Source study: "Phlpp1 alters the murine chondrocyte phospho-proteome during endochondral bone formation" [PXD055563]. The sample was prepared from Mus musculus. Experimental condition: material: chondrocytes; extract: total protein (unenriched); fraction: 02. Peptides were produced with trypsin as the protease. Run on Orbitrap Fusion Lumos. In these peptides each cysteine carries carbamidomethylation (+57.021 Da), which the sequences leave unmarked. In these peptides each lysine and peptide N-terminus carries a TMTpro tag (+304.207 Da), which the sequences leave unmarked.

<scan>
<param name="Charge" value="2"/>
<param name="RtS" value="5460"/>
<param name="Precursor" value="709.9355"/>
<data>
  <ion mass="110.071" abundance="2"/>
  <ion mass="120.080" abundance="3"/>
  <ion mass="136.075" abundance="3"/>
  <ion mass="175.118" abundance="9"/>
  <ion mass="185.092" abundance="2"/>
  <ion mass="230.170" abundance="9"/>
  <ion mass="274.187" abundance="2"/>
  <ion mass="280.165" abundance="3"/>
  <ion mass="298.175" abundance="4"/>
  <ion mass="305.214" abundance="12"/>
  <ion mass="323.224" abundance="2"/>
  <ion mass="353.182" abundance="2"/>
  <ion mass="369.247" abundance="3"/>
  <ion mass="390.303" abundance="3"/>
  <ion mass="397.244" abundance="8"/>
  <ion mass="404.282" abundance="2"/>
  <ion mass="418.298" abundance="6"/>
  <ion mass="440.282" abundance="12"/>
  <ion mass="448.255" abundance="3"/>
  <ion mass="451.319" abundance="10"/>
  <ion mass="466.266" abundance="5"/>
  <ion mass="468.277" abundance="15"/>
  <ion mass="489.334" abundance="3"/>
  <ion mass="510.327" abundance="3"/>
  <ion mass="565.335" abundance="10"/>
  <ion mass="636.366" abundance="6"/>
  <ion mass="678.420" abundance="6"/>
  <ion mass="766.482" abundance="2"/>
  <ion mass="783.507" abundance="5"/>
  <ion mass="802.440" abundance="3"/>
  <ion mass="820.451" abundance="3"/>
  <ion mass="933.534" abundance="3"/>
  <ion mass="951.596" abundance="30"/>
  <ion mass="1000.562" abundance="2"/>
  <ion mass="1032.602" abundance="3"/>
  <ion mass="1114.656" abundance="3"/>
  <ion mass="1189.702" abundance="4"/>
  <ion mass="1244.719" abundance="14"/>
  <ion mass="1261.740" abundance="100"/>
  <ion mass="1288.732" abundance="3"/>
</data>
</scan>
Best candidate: YPAPSLVIVR, probability 99%
PTMs: only the fixed ones | Formula: C61[13C]7H112N14[15N]2O16 | Calculated mass: 1417.8618 Da | Mass error: -3.8 ppm | Matched intensity: 44% | Bonds covered: 8 of 9 | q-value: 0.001 | Source protein: Transmembrane protein 59 (Tmem59, Q9QY73) | Location: 291-300 | Protein's organism: Mus musculus | Observed mass: 1417.856 Da
Peak assignments: 136.08 (Y immonium), 175.12 (y1), 274.19 (y2), 280.17 (internal-PSL-H2O), 298.18 (internal-PSL), 305.21 (cleaved tag), 353.18 (internal-PAPS), 397.24 (internal-PSLV), 440.28 (a1), 466.27 (internal-PAPSL), 468.28 (b1), 510.33 (internal-PSLVI), 565.34 (b2), 636.37 (b3), 766.48 (y7-NH3), 783.51 (y7), 802.44 (b5-H2O), 820.45 (b5), 933.53 (b6), 951.60 (y9), 1032.60 (b7)